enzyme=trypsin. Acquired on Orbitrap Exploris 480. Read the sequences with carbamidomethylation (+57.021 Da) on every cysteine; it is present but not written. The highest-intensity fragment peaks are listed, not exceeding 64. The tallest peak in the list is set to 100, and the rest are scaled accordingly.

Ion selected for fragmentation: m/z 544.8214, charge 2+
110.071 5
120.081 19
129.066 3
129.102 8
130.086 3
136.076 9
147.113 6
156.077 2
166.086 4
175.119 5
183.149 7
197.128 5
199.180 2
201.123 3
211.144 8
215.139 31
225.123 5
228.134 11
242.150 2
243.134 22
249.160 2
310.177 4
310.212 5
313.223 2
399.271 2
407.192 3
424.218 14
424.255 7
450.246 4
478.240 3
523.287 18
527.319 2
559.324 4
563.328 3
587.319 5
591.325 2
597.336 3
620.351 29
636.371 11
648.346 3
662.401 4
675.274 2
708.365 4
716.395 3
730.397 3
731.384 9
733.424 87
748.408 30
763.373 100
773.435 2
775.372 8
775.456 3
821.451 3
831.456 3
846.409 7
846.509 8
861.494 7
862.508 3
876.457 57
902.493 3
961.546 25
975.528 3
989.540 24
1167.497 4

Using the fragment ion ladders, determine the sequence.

Precursor (2+) at m/z 544.8214: neutral mass 1087.628 Da.

From the C-terminus, the y series, with water plus one proton (19.018) as its origin:
y1 147.113: +128.095 = K
y2 310.177: +163.064 = Y
y3 424.218: +114.041 = N
y4 523.287: +99.069 = V
y5 636.371: +113.084 = L/I
y6 733.424: +97.053 = P
y7 846.509: +113.085 = L/I
Delta mass, final y ion to intact peptide (MH+): 242.13 = possibly E + L/I, or K + N

These singly charged ions give only part of the sequence: [gap 242.13]LPLVNYK. Mass does not tell L from I, so L stands for either.

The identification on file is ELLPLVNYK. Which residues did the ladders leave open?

- EL: calculated 242.127, observed 242.13
Whole peptide: calculated 1087.628 Da, measured 1087.628.

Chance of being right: 99%
Fragment annotation: 129.10: y1-H2O | 130.09: y1-NH3 | 136.08: Imm-Y | 147.11: y1 | 215.14: a2 | 225.12: b2-H2O | 243.13: b2 | 310.18: y2 | 310.21: PLV internal | 407.19: y3-NH3 | 424.22: y3 | 424.26: PLVN internal | 523.29: y4 | 587.32: PLVNY internal | 636.37: y5 | 716.40: y6-NH3 | 733.42: y6 | 846.51: y7